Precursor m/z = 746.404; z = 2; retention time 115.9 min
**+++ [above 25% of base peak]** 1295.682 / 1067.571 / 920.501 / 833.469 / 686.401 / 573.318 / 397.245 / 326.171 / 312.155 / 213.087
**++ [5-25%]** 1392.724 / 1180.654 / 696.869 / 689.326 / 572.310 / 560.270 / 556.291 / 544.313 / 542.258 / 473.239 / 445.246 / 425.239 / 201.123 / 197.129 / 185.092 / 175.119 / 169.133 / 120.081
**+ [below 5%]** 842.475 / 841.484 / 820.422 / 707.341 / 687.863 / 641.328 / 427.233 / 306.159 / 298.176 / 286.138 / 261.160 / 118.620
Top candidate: VPDLFSFLPGLMR
Reliability: secure, 99%
Mods: none; Molecular formula: C71H110N16O17S; Theoretical neutral mass: 1490.7956 Da; Matched intensity: 94%; Bonds covered: 10 of 12; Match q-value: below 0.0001; Protein's organism: Paracoccus denitrificans; Observed mass: 1490.793 Da; Order taken from the database: P9-L11
Peaks accounted for: 120.081 = immonium F, 169.133 = a2, 175.119 = y1, 185.092 = int. PD-CO, 197.129 = b2, 213.087 = int. PD, 261.160 = int. LF, 306.159 = y2, 312.155 = b3, 326.171 = int. PDL, 397.245 = a4, 425.239 = b4, 445.246 = int. SFLP, 473.239 = int. PDLF, 544.313 = a5, 556.291 = y5-NH3, 560.270 = int. PDLFS, 572.310 = b5, 573.318 = y5, 641.328 = b6-H2O, 686.401 = y6, 687.863 = y12-H2O++, 696.869 = y12++, 707.341 = int. PDLFSF, 833.469 = y7, 920.501 = y8, 1067.571 = y9, 1180.654 = y10, 1295.682 = y11, 1392.724 = y12

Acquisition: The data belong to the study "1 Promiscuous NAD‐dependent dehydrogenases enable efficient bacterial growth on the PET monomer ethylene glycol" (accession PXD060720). This one is from Paracoccus denitrificans SD1. The sample: material: cells. The digestion used trypsin. Instrument = Orbitrap Exploris 480; fragmentation = HCD.